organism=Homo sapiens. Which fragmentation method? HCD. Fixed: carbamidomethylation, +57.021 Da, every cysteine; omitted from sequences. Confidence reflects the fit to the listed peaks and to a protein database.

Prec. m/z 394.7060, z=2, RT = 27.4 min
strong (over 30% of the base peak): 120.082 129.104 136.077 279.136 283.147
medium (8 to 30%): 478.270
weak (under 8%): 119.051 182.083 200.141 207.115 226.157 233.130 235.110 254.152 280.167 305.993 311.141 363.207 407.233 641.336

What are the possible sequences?
1) FYAKPY [high, 99%]

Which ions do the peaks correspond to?
120.082 is immonium F, 136.077 is immonium Y, 182.083 is y1, 200.141 is AK internal, 207.115 is YA-CO internal, 226.157 is KP internal, 235.110 is YA internal, 279.136 is y2, 283.147 is a2, 311.141 is b2, 363.207 is YAK internal, 407.233 is y3, 478.270 is y4, 641.336 is y5

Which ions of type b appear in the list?
b2.

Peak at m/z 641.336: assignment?
Peak m/z 641.336 -> y5: the last 5 residues (YAKPY), charge 1+.